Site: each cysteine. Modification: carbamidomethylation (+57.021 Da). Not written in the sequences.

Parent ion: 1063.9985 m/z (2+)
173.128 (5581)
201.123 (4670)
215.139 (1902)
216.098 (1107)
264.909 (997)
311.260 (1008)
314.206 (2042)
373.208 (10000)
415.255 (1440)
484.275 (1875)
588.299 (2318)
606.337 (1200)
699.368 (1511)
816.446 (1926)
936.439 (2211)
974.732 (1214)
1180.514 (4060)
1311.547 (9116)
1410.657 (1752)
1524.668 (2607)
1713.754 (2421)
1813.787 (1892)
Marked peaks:
m/z 373.21: y3
m/z 588.30: y5
m/z 936.44: y8
m/z 1180.51: y10
m/z 1311.55: y11
m/z 1524.67: y13
m/z 1813.79: y16
m/z 201.12: b2
m/z 314.21: b3
m/z 415.26: b4
m/z 816.45: b8
m/z 484.28: b5-H2O
m/z 699.37: b7-H2O
m/z 173.13: a2
m/z 215.14: int. LT
m/z 216.10: int. TN
Possible peptides:
1. TVLTSTNVMDENSFSQPEK: secure
Modified residues: none
Error: -0.6 ppm
Bonds covered: 9 of 18

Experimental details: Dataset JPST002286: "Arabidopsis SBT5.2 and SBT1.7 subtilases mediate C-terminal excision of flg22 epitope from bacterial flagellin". Sample details: organism: Arabidopsis thaliana; strain: Columbia; material: native 2D gel piece of submerged culture medium; genotype: wild type; medium: B5 liquid medium with 1% sucrose; extract: in-gel Lys-C/trypsin digest. The protein sample was treated with trypsin for digestion. Instrument: Q Exactive (fragmentation by HCD).